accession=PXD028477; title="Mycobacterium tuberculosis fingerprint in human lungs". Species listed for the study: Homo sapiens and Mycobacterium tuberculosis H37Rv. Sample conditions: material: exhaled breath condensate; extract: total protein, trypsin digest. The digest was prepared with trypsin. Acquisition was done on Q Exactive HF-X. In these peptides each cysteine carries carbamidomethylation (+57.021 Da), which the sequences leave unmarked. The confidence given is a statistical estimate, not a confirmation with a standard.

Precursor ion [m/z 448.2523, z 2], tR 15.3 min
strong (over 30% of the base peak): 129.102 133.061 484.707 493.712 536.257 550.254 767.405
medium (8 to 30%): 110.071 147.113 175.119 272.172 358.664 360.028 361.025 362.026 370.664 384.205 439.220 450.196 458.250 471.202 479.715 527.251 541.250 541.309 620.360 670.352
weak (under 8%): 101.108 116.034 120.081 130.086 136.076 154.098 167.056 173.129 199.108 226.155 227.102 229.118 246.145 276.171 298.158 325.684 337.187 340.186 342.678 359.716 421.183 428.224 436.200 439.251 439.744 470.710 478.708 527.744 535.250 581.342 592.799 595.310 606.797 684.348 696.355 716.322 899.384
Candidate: KPELVN[Ammonia-loss]GR
Confidence: 0.40
Could also be: none found
Ion assignments:
175.119	y1
428.224	y4
541.309	y5
670.352	y6
767.405	y7
384.205	y7^2+
226.155	b2
337.187	b3-H2O
101.108	a1
439.251	parent-H2O^2+
439.744	parent-NH3^2+